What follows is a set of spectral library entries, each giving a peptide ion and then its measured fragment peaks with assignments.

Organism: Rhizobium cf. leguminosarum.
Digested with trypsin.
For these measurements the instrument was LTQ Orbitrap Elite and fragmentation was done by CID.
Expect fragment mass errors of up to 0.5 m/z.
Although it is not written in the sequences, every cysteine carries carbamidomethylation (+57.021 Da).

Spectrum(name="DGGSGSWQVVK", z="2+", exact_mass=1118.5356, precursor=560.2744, peak_list=[(172.8,3,"b2"),(184.8,2),(229.9,6,"b3"),(246.0,13,"y2"),(252.9,2),(270.8,2),(271.9,4),(280.8,2),(288.9,3,"a4"),(298.9,8),(299.8,2),(310.9,2),(316.9,16,"b4"),(337.9,2),(345.1,14,"y3"),(355.9,5,"b5-H2O"),(374.1,2,"b5"),(375.2,2),(398.0,2),(407.1,2),(413.1,3),(424.9,3),(426.1,2),(442.6,36),(443.0,23,"b6-H2O"),(443.5,2),(443.9,2),(444.1,2),(445.7,2),(446.0,5),(456.1,2,"y4-NH3"),(460.9,6,"b6"),(465.1,9,"y9-H2O++"),(465.5,5),(466.3,2),(473.2,13,"y4"),(474.1,21,"y9++"),(474.5,6),(493.6,3),(494.1,3),(502.6,2,"y10++"),(503.0,3),(510.1,2),(514.1,2),(515.1,4),(523.5,2),(524.8,3),(526.1,2),(532.2,5),(533.1,9),(533.7,3),(534.2,3),(542.1,44),(542.6,33),(543.0,8),(547.1,2),(550.1,2),(550.6,5),(551.1,100,"prec-H2O++"),(551.5,45),(586.2,8),(587.2,7),(611.1,3),(629.0,7,"b7-H2O"),(630.3,2),(647.1,4,"b7"),(659.3,24,"y5"),(660.3,8,"y5 isotope"),(746.4,14,"y6"),(747.4,6,"y6 isotope"),(756.7,2),(757.1,6,"b8-H2O"),(775.1,6,"b8"),(776.2,3,"b8 isotope"),(785.3,2),(803.3,50,"y7"),(804.4,22,"y7 isotope"),(838.2,2),(839.1,3),(856.2,10,"b9-H2O"),(857.1,5),(857.5,2),(872.3,3,"y8-H2O"),(874.2,16,"b9"),(875.1,7,"b9 isotope"),(875.4,4),(876.3,2),(883.3,4),(890.4,11,"y8"),(891.3,7,"y8 isotope"),(937.0,2),(937.4,5),(938.3,3),(947.5,2),(955.3,18,"b10-H2O"),(956.2,10),(957.2,2),(972.7,2),(973.3,26,"b10"),(974.3,13,"b10 isotope")])
Estimated confidence: 0.99

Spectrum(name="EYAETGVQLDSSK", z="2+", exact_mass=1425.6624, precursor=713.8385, peak_list=[(233.9,2),(247.0,7),(264.9,7),(274.8,5),(283.9,2),(292.9,7),(301.9,7),(317.9,7),(321.0,10,"y3"),(346.0,15,"b3-H2O"),(346.9,2),(364.0,6,"b3"),(369.1,2),(436.0,30,"y4"),(436.9,4,"y4 isotope"),(447.0,2),(458.1,2),(458.8,2),(467.6,4),(475.0,13,"b4-H2O"),(475.9,2,"b4-H2O isotope"),(493.0,7,"b4"),(514.1,5),(523.1,4),(532.2,6),(536.1,5),(540.1,4),(548.4,2),(549.2,34,"y5"),(550.2,6,"y5 isotope"),(550.9,2),(553.2,2),(558.1,8),(558.6,12),(559.0,7),(567.7,12,"y11++"),(576.1,25,"b5-H2O"),(576.9,4,"b5-H2O isotope"),(594.1,7,"b5"),(597.0,4),(615.2,22),(616.2,4),(619.3,6),(620.3,3),(626.3,3),(633.2,17,"b6-H2O"),(649.3,3),(651.1,3,"b6"),(659.2,5,"y6-H2O"),(660.3,7),(661.0,4),(664.1,3),(665.0,3),(669.2,2),(677.2,77,"y6"),(678.2,16,"y6 isotope"),(678.9,24),(681.2,2),(683.2,4),(686.1,4),(686.9,10),(687.7,3),(691.2,3),(695.7,89),(696.2,61),(704.8,10,"prec-H2O++"),(705.2,10),(732.2,27,"b7-H2O"),(733.2,7,"b7-H2O isotope"),(750.2,10,"b7"),(751.1,2,"b7 isotope"),(764.4,3),(776.3,16,"y7"),(777.3,5,"y7 isotope"),(816.4,3),(833.3,90,"y8"),(834.3,25,"y8 isotope"),(860.2,5,"b8-H2O"),(878.3,6,"b8"),(879.3,3,"b8 isotope"),(889.4,2),(916.5,2),(917.3,4,"y9-NH3"),(934.4,100,"y9"),(935.4,35,"y9 isotope"),(973.4,16,"b9-H2O"),(974.3,3),(991.4,12,"b9"),(992.2,4,"b9 isotope"),(1045.5,2,"y10-H2O"),(1063.4,23,"y10"),(1064.5,7,"y10 isotope"),(1070.3,2),(1088.4,4,"b10-H2O"),(1106.4,3,"b10"),(1134.5,30,"y11"),(1135.5,9,"y11 isotope"),(1163.3,2),(1176.3,2),(1193.3,2)])
Estimated confidence: 0.99

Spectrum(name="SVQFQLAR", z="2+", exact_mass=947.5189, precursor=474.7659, peak_list=[(146.9,8),(158.8,18,"a2"),(174.7,10),(180.9,6),(186.8,17,"b2"),(200.8,3),(208.8,26),(228.8,4),(245.9,36,"y2"),(261.9,6),(289.9,11),(307.9,7),(315.0,14,"b3"),(337.8,4),(341.0,8,"y3-H2O"),(352.5,4),(359.0,21,"y3"),(360.0,6,"y3 isotope"),(372.6,39),(373.0,24),(381.0,5),(381.5,100,"y6++"),(382.6,4),(389.0,4),(390.9,8),(393.0,19),(393.5,4),(394.0,18),(394.5,8),(396.9,5),(406.0,4),(424.1,4),(429.0,8),(434.4,4),(442.0,24),(443.0,10),(443.5,5),(456.0,5),(456.4,11),(457.0,21),(457.6,7),(458.0,5),(458.6,5),(459.0,6),(461.0,5),(462.0,16,"b4"),(462.7,8),(463.2,16),(465.0,30),(465.6,55,"prec-H2O++"),(466.1,85),(468.7,5),(487.1,14,"y4"),(488.3,4,"y4 isotope"),(500.1,5),(504.0,7),(506.0,8),(524.1,12),(532.1,4),(537.1,6),(555.2,14),(556.1,9),(559.6,13),(560.0,6),(574.0,4),(579.1,4),(589.6,5),(590.0,10,"b5"),(591.1,13),(594.1,5),(603.1,20),(603.5,9),(610.6,10),(611.1,6),(611.5,4),(617.9,6),(624.3,5),(631.7,6),(632.1,4),(633.1,4),(634.2,50,"y5"),(635.2,8,"y5 isotope"),(642.2,26),(648.1,3),(675.1,4),(689.1,6),(702.2,26),(703.2,18),(704.2,25),(723.1,5),(741.3,38),(745.2,6,"y6-NH3"),(756.2,4,"b7-H2O"),(762.2,59,"y6"),(763.2,9,"y6 isotope"),(774.4,4,"b7"),(802.3,4),(803.3,20),(812.4,23),(816.3,7)])
Estimated confidence: 0.98

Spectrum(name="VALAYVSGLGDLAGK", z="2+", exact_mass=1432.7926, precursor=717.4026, peak_list=[(203.8,7),(226.9,8),(275.0,12,"y3"),(276.0,7),(355.1,8,"b4"),(401.0,10),(405.1,11),(444.0,13),(454.1,8),(473.1,12),(483.7,7),(489.0,7),(490.1,15),(491.1,16),(503.2,27,"y5"),(504.1,25),(514.2,9),(518.2,41,"b5"),(519.1,15,"b5 isotope"),(560.2,94,"y6"),(561.2,35,"y6 isotope"),(572.1,12),(587.2,19),(589.3,13,"a6"),(594.3,10),(605.2,22),(607.1,8),(611.3,7),(612.1,8),(616.7,8),(617.3,42,"b6"),(618.3,54),(632.3,11),(632.8,36,"y13++"),(635.1,7),(643.2,8),(643.4,8),(664.0,7),(668.2,9),(673.3,30,"y7"),(674.3,22),(682.4,9),(685.7,8),(686.4,15,"b7-H2O"),(687.3,23),(691.4,7),(694.9,9),(699.8,15),(700.2,23),(701.3,8),(704.2,21,"b7"),(705.3,12,"b7 isotope"),(708.3,22,"prec-H2O++"),(708.8,36),(709.2,16),(730.3,100,"y8"),(731.3,42,"y8 isotope"),(732.3,8),(735.2,7),(744.4,7),(760.8,8),(761.3,13,"b8"),(762.4,13),(775.3,7),(793.1,8),(817.3,98,"y9"),(818.3,69),(829.4,25),(840.2,9),(846.3,10),(857.3,7),(874.4,42,"b9"),(875.4,38),(900.6,7),(903.2,7),(916.4,70,"y10"),(917.4,52,"y10 isotope"),(918.4,8),(931.4,12,"b10"),(932.3,19),(932.6,7),(963.4,22),(966.5,10),(1046.5,9,"b11"),(1079.5,55,"y11"),(1080.6,43,"y11 isotope"),(1110.5,19),(1150.6,19,"y12"),(1151.5,17,"y12 isotope"),(1159.6,23,"b12"),(1160.6,20,"b12 isotope"),(1161.4,10),(1209.4,14),(1213.4,7),(1230.6,30,"b13"),(1231.0,7),(1231.6,44),(1232.6,10),(1264.6,7),(1287.6,7,"b14")])
Estimated confidence: 0.99